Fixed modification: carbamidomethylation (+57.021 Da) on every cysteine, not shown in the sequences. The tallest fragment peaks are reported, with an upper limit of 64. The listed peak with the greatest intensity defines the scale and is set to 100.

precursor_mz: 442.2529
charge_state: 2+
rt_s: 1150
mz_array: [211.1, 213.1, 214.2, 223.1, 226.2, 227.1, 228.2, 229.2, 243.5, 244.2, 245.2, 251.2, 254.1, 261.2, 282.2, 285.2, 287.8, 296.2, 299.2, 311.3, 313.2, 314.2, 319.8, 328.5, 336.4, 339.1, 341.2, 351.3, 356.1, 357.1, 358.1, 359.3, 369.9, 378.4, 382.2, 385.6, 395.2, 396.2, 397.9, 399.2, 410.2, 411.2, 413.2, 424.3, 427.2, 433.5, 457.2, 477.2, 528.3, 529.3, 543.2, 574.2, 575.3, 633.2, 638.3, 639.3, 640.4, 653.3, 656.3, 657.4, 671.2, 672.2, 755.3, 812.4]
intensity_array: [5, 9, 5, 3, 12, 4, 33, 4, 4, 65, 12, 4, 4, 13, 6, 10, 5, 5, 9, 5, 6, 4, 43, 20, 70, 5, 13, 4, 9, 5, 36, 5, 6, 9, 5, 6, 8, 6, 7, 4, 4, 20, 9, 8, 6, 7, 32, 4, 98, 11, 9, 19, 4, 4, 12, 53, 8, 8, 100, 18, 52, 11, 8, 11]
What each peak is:
244.2 → y2+ +PK
358.1 → y3+ +N
457.2 → y4+ +V
528.3 → y5+ +A
656.3 → y6+ +Q
378.4 → y7++ +V
812.4 → y8+ +G
228.2 → b3+ +AGV
356.1 → b4+ +Q
427.2 → b5+ +A
226.2 → y2-H2O+
341.2 → y3-NH3+
638.3 → y6-H2O+
639.3 → y6-NH3+
339.1 → b4-NH3+
410.2 → b5-NH3+
359.3 → y3+ isotope
529.3 → y5+ isotope
657.4 → y6+ isotope
Proposed peptides:
1. AGVQAVNPK, very strong, 99%
PTMs: none
Error: -1.2 ppm
Matched intensity: 53%
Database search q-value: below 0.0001
Organism: Bacillus subtilis
Residues the ladder does not order: P8-K9

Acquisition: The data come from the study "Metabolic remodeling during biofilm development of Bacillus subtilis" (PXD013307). Species: Bacillus subtilis subsp. subtilis NCIB 3610 = ATCC 6051 = DSM 10. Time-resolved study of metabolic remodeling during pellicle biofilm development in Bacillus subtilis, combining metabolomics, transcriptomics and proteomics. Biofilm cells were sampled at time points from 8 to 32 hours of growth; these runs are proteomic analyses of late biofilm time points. Experimental condition: strain: NCIB 3610; material: pellicle biofilm cells; time: 28 h. Proteins were proteolysed with trypsin. The data were collected using HCD fragmentation. Low-resolution MS/MS; allow 0.5 m/z on fragment masses.